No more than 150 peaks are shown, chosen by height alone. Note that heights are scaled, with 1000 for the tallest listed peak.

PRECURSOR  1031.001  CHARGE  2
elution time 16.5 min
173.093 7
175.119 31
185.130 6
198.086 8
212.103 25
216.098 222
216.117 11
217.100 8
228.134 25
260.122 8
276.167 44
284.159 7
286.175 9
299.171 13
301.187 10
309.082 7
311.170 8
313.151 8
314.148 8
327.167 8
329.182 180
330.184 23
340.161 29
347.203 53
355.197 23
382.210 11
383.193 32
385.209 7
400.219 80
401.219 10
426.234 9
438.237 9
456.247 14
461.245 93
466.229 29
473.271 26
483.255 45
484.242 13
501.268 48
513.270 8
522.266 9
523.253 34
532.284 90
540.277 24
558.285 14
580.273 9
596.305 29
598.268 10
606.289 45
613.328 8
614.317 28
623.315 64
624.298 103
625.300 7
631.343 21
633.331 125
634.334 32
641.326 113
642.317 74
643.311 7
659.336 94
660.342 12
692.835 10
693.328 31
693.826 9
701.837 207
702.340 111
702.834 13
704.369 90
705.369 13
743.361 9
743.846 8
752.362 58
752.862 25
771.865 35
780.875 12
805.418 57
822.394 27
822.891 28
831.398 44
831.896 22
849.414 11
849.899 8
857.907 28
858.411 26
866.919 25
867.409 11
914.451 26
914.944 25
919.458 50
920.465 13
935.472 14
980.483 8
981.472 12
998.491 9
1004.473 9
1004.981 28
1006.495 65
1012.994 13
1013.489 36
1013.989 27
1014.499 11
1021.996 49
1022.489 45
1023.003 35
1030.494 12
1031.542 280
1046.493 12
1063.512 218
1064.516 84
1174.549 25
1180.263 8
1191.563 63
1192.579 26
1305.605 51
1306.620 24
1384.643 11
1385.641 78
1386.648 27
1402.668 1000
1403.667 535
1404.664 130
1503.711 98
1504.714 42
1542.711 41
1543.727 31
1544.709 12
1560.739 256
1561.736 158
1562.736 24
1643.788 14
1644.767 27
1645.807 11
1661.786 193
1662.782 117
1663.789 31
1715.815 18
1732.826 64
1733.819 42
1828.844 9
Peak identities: 175.119: y1; 276.167: y2; 347.203: y3; 461.245: y4; 532.284: y5; 633.331: y6; 704.369: y7; 805.418: y8; 919.458: y9; 1006.495: y10; 1063.512: y11; 1191.563: y12; 1305.605: y13; 1402.668: y14; 701.837: y14 2+; 1503.711: y15; 752.362: y15 2+; 1560.739: y16; 780.875: y16 2+; 1661.786: y17; 831.398: y17 2+; 1732.826: y18; 866.919: y18 2+; 980.483: y20 2+; 216.098: b2; 329.182: b3; 400.219: b4; 501.268: b5; 558.285: b6; 659.336: b7; 998.491: b10; 1046.493: y11-NH3; 523.253: y11-H2O 2+; 1174.549: y12-NH3; 1384.643: y14-H2O; 1385.641: y14-NH3; 692.835: y14-H2O 2+; 693.328: y14-NH3 2+; 743.361: y15-H2O 2+; 743.846: y15-NH3 2+; 1542.711: y16-H2O; 771.865: y16-H2O 2+; 1643.788: y17-H2O; 1644.767: y17-NH3; 822.394: y17-H2O 2+; 857.907: y18-H2O 2+; 914.451: y19-H2O 2+; 198.086: b2-H2O; 311.170: b3-H2O; 382.210: b4-H2O; 383.193: b4-NH3; 483.255: b5-H2O; 484.242: b5-NH3; 540.277: b6-H2O; 641.326: b7-H2O; 642.317: b7-NH3; 981.472: b10-NH3; 301.187: a3; 473.271: a5; 631.343: a7; 1021.996: precursor-H2O 2+; 173.093: int(AT); 185.130: int(LA); 212.103: int(PN); 228.134: int(NL); 260.122: int(TGT); 286.175: int(LAT); 299.171: int(NLA); 313.151: int(TPN); 340.161: int(PNQ); 217.100: b2 iso1; 330.184: b3 iso1; 401.219: b4 iso1; 634.334: y6 iso1; 660.342: b7 iso1; 693.826: y14-NH3 2+ iso1; 702.340: y14 2+ iso1; 705.369: y7 iso1; 752.862: y15 2+ iso1; 822.891: y17-H2O 2+ iso1; 831.896: y17 2+ iso1; 858.411: y18-H2O 2+ iso1; 914.944: y19-H2O 2+ iso1; 920.465: y9 iso1; 1022.489: precursor-H2O 2+ iso1; 1064.516: y11 iso1; 1306.620: y13 iso1; 1386.648: y14-NH3 iso1; 1403.667: y14 iso1; 1404.664: y14 iso2; 1504.714: y15 iso1; 1543.727: y16-H2O iso1; 1561.736: y16 iso1; 1562.736: y16 iso2; 1662.782: y17 iso1; 1663.789: y17 iso2; 1733.819: y18 iso1
Likeliest peptide: TNLATGTPNQGSNTATANATR (confident)
Calculated monoisotopic mass: 2059.9883 Da | Intensity explained: 86% | Bond coverage: 20 of 20 | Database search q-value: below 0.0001 | Protein's organism: Nezara viridula | Observed mass: 2059.987 Da | Stretches of unproven order: none

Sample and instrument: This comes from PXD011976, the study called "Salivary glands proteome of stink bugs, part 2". Species of origin: Nezara viridula. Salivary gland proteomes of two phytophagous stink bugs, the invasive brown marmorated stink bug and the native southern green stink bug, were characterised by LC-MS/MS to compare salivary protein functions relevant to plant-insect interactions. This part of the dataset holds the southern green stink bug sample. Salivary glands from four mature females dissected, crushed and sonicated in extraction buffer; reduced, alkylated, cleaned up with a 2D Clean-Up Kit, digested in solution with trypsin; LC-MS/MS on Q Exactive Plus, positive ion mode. Recorded for this sample: material: salivary glands; sex and stage: mature female; extract: soluble protein extract, trypsin digest. Enzyme used for proteolysis: trypsin. The instrument in this experiment was Q Exactive Plus.